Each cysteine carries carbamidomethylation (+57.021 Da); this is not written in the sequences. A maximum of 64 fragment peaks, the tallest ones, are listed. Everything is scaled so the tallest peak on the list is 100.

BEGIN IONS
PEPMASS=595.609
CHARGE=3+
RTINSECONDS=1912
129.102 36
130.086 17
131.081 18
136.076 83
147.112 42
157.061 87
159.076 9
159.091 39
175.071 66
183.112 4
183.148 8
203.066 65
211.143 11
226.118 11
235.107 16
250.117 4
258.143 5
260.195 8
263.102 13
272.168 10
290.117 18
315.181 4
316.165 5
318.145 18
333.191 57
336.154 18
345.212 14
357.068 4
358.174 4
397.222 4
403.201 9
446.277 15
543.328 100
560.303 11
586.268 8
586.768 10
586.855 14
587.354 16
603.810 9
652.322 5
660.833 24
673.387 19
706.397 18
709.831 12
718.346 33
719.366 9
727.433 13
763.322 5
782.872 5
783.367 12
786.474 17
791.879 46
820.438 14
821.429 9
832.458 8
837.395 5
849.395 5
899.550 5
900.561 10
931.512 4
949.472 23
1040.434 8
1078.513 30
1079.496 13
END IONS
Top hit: SDFDNKEENYPLWK (99%)
PTMs: none
Theoretical neutral mass: 1783.8053 Da
Share of listed intensity explained: 67%
Backbone bonds with an ion: 13 of 13
Protein: Uncharacterized protein (NEZAVI_LOCUS7506, A0A9P0H8V3)
Protein's organism: Nezara viridula
Observed mass: 1783.805 Da
Peak identities: 543.328 y4, 136.076 immonium Y, 175.071 a2, 203.066 b2, 333.191 y2, 791.879 y12^2, 147.112 y1, 159.091 immonium W, 129.102 y1-H2O, 718.346 y11^2, 1078.513 y8, 660.833 y10^2, 949.472 y7, 706.397 y5, 130.086 y1-NH3, 235.107 internal-DF-CO, 446.277 y3, 820.438 y6, 263.102 internal-DF, 783.367 y12-NH3^2, 709.831 y11-NH3^2, 211.143 internal-PL, 272.168 y4^2, 603.810 y9^2, 183.148 internal-PL-CO, 652.322 y10-NH3^2, 316.165 y2-NH3, 849.395 y13^2, 258.143 internal-KE, 782.872 y12-H2O^2, 315.181 y2-H2O, 358.174 internal-DNK, 397.222 internal-PLW

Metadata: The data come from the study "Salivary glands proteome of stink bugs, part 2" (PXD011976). Sample organism: Nezara viridula. The sample: material: salivary glands; sex and stage: mature female; extract: soluble protein extract, trypsin digest. Proteolysis: trypsin. The experiment used Q Exactive Plus as its mass spectrometer.